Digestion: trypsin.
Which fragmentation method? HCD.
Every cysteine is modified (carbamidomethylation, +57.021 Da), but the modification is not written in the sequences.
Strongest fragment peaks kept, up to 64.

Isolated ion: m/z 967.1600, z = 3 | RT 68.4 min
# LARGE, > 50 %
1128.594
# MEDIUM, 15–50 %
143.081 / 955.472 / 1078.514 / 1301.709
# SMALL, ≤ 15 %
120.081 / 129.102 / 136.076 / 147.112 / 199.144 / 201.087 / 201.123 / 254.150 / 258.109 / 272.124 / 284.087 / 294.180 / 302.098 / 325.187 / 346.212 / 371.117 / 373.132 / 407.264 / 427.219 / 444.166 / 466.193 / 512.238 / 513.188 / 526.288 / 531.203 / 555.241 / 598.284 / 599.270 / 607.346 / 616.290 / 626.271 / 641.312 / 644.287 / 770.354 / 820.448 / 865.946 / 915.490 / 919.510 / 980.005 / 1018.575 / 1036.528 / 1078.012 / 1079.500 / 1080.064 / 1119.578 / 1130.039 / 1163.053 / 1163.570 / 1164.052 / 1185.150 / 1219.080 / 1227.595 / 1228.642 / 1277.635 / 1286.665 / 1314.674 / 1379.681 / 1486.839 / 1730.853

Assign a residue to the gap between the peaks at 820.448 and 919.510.
The residue mass of valine (V) is 99.068, which matches the gap of 99.062.

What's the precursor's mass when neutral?
From (m/z − 1.00728) × 3 we get 2898.458 Da.

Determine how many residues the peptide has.
The peptide is 28 residues long.

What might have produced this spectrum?
1. AAEGDSLPSIEVDEGKPGEVVNVAELFK - 0.99

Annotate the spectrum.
{"y21²⁺": 1128.594, "y12": 1301.709, "b2": 143.081, "y1-H2O": 129.102, "y23²⁺": 1228.642, "imm. F": 120.081, "y18²⁺": 980.005, "int(PSIEVD)": 641.312, "b7-H2O": 626.271, "b7": 644.287, "y25²⁺": 1314.674, "int(AEGD)": 373.132, "int(PSIE)": 427.219, "int(EGD)": 302.098, "b3": 272.124, "y22²⁺": 1185.150, "int(AE)": 201.087, "int(EGD-H2O)": 284.087, "int(PSIEV)": 526.288, "b5": 444.166, "y5": 607.346, "y17²⁺": 915.490, "a7": 616.290, "y20²⁺": 1080.064, "y2": 294.180, "b6": 531.203, "b6-H2O": 513.188, "int(VV)": 199.144, "y3": 407.264, "y14": 1486.839, "y24-NH3²⁺": 1277.635, "y7": 820.448, "y1": 147.112, "y16²⁺": 865.946, "y8": 919.510, "int(SL)": 201.123, "y9": 1018.575, "y21-H2O²⁺": 1119.578, "int(AEG)": 258.109}

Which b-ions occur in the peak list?
b2, b3, b5, b6 and b7.

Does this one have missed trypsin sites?
Zero.

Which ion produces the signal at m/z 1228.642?
The ion observed at m/z 1228.642 is y23²⁺. It represents the last 23 residues (SLPSIEVDEGKPGEVVNVAELFK), charge 2+.

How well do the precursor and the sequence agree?
Calculated m/z: 967.1572; error: +2.9 ppm.